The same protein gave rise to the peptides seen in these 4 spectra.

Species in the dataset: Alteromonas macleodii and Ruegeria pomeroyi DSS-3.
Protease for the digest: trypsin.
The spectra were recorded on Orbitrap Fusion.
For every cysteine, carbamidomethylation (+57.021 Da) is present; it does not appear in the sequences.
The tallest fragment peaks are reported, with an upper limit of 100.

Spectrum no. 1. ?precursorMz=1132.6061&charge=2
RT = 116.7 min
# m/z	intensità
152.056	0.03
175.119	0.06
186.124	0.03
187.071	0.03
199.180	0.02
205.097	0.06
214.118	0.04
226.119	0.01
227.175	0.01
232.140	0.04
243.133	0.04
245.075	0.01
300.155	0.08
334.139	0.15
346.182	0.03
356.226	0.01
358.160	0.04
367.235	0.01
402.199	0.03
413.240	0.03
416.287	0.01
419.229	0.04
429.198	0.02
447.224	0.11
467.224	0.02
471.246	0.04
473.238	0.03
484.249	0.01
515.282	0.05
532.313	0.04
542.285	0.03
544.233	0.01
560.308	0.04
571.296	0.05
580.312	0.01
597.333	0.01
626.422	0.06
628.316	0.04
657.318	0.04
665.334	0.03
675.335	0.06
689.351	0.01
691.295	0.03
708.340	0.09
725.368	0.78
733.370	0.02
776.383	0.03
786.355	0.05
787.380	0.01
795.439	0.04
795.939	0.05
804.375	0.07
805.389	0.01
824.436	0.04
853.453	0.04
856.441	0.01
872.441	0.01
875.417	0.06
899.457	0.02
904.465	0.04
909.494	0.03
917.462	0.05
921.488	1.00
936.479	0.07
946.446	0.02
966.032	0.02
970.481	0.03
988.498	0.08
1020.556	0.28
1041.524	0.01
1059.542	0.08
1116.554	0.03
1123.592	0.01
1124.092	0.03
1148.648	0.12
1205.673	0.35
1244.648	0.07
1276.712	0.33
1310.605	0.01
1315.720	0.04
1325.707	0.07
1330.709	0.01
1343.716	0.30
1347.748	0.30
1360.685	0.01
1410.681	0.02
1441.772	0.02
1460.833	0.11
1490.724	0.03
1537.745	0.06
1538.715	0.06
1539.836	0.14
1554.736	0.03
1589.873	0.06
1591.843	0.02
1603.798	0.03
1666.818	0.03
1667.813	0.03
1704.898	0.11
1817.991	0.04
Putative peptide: FGELLDELAAGKVPVPGPQNGR - 99%
Peak assignments:
175.119,y1
232.140,y2
346.182,y3
571.296,y5
628.316,y6
725.368,y7
824.436,y8
921.488,y9
1020.556,y10
1148.648,y11
1205.673,y12
1276.712,y13
1347.748,y14
1460.833,y15
1589.873,y16
795.439,y16^2
1704.898,y17
1817.991,y18
909.494,y18^2
966.032,y19^2
205.097,b2
334.139,b3
447.224,b4
560.308,b5
675.335,b6
804.375,b7
917.462,b8
988.498,b9
1059.542,b10
1116.554,b11
1244.648,b12
1343.716,b13
1539.836,b15
708.340,y7-17
904.465,y9-17
1330.709,y14-17
657.318,b6-18
899.457,b8-18
970.481,b9-18
1041.524,b10-18
1325.707,b13-18
419.229,a4
532.313,a5
776.383,a7
1315.720,a13
1123.592,parent-18^2
1124.092,parent-17^2
186.124,internal GK
187.071,internal GE
199.180,internal LL-28
226.119,internal PQ
227.175,internal LL
243.133,internal EL
245.075,internal DE
300.155,internal GEL
356.226,internal AGKV
358.160,internal LDE
413.240,internal GELL
429.198,internal DELA
471.246,internal ELLD
795.939,y16^2 13C
Likely co-fragmented peptide: VNVGNIIGAVENM(+15.99)PGTYLETR (2+), giving b2 214.118, b5 484.249, b6 597.333, y8 936.479, y15 1666.818

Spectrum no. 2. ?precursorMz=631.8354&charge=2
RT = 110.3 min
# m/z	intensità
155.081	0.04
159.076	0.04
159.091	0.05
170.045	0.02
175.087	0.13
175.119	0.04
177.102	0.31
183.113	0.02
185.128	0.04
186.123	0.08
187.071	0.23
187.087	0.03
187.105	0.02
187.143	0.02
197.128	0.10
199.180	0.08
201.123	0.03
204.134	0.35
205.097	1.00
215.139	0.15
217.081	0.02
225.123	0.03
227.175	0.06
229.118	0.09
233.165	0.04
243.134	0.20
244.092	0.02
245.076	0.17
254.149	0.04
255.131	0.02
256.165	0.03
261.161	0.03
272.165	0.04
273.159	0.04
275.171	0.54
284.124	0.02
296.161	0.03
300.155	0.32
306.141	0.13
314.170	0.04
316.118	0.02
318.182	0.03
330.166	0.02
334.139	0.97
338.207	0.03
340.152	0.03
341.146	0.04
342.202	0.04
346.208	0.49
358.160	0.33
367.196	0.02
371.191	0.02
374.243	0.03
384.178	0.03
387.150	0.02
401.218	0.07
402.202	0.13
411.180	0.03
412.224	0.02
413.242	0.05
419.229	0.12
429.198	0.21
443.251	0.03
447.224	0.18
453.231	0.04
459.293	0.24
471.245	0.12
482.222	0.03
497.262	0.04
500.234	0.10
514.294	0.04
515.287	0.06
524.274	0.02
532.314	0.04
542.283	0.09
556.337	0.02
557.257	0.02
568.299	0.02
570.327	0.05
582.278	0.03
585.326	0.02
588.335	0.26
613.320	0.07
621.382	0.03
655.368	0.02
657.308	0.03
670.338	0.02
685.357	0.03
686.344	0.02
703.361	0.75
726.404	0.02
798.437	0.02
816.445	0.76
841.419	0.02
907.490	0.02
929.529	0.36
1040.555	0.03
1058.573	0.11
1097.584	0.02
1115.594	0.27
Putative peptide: FGELLDELAAGK - 99%
Peak assignments:
204.134,y2
275.171,y3
346.208,y4
459.293,y5
588.335,y6
703.361,y7
816.445,y8
929.529,y9
1058.573,y10
1115.594,y11
205.097,b2
334.139,b3
447.224,b4
186.123,y2-18
187.105,y2-17
570.327,y6-18
685.357,y7-18
798.437,y8-18
1040.555,y10-18
1097.584,y11-18
187.087,b2-18
177.102,a2
306.141,a3
419.229,a4
159.076,internal GE-28
185.128,internal LA
187.071,internal GE
199.180,internal LL-28
201.123,internal LD-28
215.139,internal EL-28
217.081,internal DE-28
225.123,internal EL-18
227.175,internal LL
229.118,internal LD
243.134,internal EL
245.076,internal DE
256.165,internal LAA
296.161,internal ELA-18
300.155,internal GEL
314.170,internal ELA
340.152,internal LDE-18
342.202,internal LLD
358.160,internal LDE
413.242,internal GELL
429.198,internal DELA
471.245,internal ELLD

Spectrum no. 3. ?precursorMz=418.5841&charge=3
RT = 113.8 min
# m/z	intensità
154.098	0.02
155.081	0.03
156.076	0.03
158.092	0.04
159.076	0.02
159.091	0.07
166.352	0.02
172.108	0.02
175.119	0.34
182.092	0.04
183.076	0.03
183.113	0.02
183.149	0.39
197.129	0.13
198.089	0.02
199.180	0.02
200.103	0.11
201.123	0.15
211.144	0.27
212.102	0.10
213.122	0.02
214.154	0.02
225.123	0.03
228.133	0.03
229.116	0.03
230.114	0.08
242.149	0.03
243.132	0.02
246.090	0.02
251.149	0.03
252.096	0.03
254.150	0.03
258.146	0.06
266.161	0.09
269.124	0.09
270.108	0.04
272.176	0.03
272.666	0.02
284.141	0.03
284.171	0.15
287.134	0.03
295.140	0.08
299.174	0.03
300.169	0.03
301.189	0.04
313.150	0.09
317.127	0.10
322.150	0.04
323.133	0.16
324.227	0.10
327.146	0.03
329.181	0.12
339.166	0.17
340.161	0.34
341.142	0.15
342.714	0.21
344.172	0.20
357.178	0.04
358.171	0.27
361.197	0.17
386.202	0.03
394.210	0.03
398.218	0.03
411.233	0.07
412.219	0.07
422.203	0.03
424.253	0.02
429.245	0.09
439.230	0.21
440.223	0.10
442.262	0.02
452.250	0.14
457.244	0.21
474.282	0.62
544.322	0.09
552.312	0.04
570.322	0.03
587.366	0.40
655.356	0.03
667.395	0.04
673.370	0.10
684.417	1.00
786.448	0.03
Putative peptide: QASAVIPLLWR - 99%
Peak assignments:
175.119,y1
361.197,y2
474.282,y3
587.366,y4
684.417,y5
342.714,y5^2
200.103,b2
287.134,b3
358.171,b4
457.244,b5
570.322,b6
158.092,y1-17
344.172,y2-17
667.395,y5-17
182.092,b2-18
183.076,b2-17
269.124,b3-18
270.108,b3-17
340.161,b4-18
341.142,b4-17
439.230,b5-18
552.312,b6-18
172.108,a2
429.245,a5
159.076,internal AS
183.149,internal IP-28
211.144,internal IP
212.102,internal ASA-18
230.114,internal ASA
258.146,internal SAV
272.176,internal LW-28
300.169,internal LW
324.227,internal IPL
329.181,internal ASAV
159.091,imm(W)
Likely co-fragmented peptide: QLDLLEFIHK (3+), giving b2 242.149, y2 284.171, b3 357.178, y4 544.322, y5 673.370, y6 786.448

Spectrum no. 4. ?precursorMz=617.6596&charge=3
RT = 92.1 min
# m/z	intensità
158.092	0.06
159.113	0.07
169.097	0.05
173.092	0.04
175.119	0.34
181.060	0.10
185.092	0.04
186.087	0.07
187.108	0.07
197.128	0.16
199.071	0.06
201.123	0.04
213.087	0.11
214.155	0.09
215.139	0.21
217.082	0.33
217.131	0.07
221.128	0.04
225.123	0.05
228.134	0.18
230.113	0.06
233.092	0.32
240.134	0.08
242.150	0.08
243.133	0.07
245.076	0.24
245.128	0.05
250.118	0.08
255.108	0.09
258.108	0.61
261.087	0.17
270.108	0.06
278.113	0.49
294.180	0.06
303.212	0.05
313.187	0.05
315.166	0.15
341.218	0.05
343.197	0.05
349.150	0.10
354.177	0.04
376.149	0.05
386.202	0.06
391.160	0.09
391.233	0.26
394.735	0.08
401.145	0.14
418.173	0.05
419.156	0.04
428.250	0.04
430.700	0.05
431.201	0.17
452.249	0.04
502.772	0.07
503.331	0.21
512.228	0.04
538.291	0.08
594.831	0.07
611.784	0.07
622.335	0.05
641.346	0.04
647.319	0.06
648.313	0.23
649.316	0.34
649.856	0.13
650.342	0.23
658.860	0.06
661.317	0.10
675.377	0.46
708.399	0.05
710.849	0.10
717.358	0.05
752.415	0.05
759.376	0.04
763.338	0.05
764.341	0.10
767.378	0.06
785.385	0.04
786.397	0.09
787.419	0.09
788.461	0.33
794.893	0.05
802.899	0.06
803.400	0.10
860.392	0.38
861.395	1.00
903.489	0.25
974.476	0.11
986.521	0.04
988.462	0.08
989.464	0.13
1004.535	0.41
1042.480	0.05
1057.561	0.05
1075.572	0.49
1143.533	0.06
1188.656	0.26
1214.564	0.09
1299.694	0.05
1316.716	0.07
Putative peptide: YNASVQLATDIGDTVKR - 99%
Peak assignments:
175.119,y1
303.212,y2
503.331,y4
675.377,y6
788.461,y7
394.735,y7^2
903.489,y8
452.249,y8^2
1004.535,y9
502.772,y9^2
1075.572,y10
538.291,y10^2
1188.656,y11
594.831,y11^2
1316.716,y12
658.860,y12^2
708.399,y13^2
278.113,b2
349.150,b3
158.092,y1-17
986.521,y9-18
1057.561,y10-18
1299.694,y12-17
649.856,y12-18^2
650.342,y12-17^2
261.087,b2-17
418.173,b4-18
419.156,b4-17
250.118,a2
313.187,internal QLA
315.166,internal SVQ
341.218,internal VQL
386.202,internal ASVQ
428.250,internal SVQL

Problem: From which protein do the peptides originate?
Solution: NADH:ubiquinone oxidoreductase 41 kD complex I subunit (nuoE, Q5LPR9, Ruegeria pomeroyi).

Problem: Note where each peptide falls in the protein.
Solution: QASAVIPLLWR (35-45), FGELLDELAAGK (162-173), FGELLDELAAGKVPVPGPQNGR (162-183), YNASVQLATDIGDTVKR (205-221).

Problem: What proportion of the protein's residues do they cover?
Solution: 12% of the sequence (50 out of 414 residues).